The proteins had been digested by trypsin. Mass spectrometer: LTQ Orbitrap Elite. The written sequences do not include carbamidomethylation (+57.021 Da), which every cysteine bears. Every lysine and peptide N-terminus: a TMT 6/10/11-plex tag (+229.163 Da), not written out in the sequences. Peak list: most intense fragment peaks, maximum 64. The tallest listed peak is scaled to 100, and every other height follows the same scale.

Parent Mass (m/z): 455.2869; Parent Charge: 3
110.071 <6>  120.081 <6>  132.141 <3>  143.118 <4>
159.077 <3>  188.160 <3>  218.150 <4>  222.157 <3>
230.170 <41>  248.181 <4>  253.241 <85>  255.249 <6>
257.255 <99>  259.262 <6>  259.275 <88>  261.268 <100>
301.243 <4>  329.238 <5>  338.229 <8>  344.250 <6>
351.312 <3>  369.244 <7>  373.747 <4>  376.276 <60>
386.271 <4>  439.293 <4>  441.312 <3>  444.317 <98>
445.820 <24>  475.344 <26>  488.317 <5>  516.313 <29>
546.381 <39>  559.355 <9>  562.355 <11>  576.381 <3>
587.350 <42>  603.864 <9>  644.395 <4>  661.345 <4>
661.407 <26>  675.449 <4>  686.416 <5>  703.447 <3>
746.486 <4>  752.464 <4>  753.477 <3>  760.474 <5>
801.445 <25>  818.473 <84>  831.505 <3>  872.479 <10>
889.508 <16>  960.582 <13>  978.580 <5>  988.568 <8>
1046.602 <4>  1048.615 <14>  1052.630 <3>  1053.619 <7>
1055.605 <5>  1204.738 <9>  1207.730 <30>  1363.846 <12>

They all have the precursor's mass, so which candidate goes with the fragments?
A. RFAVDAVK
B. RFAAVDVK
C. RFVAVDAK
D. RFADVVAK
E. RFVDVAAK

A: RFAVDAVK.

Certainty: 0.99
Fragment matches:
120.081: immonium F
230.170: whole tag
376.276: y1
386.271: b1
475.344: y2
516.313: b2-NH3
546.381: y3
576.381: a3
587.350: b3-NH3
661.407: y4
675.449: a4
686.416: b4-NH3
703.447: b4
760.474: y5
801.445: b5-NH3
818.473: b5
831.505: y6
872.479: b6-NH3
889.508: b6
960.582: a7
978.580: y7
988.568: b7
1363.846: parent